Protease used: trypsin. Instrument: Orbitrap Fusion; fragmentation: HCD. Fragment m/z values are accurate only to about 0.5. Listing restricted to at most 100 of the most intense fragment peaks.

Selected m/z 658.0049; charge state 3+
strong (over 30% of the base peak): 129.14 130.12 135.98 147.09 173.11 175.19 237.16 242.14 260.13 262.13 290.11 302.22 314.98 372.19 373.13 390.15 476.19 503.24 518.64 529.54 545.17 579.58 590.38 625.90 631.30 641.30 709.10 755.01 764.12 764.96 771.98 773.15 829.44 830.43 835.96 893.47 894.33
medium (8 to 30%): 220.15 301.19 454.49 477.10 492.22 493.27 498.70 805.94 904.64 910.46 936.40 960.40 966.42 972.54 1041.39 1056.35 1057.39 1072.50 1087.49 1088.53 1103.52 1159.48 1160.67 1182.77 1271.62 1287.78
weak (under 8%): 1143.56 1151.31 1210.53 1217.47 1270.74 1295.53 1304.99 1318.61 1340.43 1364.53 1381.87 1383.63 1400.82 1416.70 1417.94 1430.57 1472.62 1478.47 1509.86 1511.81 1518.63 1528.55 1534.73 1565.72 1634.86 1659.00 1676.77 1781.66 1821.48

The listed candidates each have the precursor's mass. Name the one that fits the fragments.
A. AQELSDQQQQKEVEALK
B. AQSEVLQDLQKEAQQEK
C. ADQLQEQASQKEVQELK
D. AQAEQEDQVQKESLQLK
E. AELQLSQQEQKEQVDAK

Answer: C
Match counts for b and y ions: 6 for A, 2 for B, 14 for C, 5 for D and 5 for E.

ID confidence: very high
Interpreted peaks:
y1-H2O	129.14
y1	147.09
y2-H2O	242.14
y2	260.13
b3	314.98
y8-H2O^2	492.22
y9^2	545.17
y12^2	709.10
y13^2	773.15
y14^2	829.44
y15^2	893.47
b16-H2O^2	904.64
y9	1088.53
y10	1159.48
b11-NH3	1210.53
y11-NH3	1270.74
y11	1287.78
y12	1416.70
b14-H2O	1565.72